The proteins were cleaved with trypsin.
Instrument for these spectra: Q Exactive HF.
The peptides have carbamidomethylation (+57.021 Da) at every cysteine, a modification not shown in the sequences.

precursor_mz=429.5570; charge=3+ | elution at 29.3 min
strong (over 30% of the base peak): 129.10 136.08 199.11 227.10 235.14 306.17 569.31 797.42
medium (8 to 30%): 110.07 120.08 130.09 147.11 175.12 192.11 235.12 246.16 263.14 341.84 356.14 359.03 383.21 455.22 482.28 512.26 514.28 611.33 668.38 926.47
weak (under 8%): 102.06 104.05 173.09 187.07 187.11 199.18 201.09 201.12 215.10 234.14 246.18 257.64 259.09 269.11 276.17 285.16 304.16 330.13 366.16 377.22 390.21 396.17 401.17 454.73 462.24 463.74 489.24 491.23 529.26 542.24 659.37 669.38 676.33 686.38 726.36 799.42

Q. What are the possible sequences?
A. FKADVDPHMVK
Conf.: very high

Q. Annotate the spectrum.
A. 129.10 -> y1-H2O, 306.17 -> y5^2+, 120.08 -> immonium F, 611.33 -> y5, 147.11 -> y1, 110.07 -> immonium H, 514.28 -> y4, 130.09 -> y1-NH3, 676.33 -> b6, 276.17 -> b2, 377.22 -> y3, 726.36 -> y6, 257.64 -> y4^2+, 104.05 -> immonium M, 246.18 -> y2, 462.24 -> b4
Likely also present: YVPEEVSVHAR (3+, m/z 429.22): 175.12 -> y1, 246.16 -> y2, 263.14 -> b2, 383.21 -> y3, 482.28 -> y4, 569.31 -> y5, 668.38 -> y6, 797.42 -> y7, 926.47 -> y8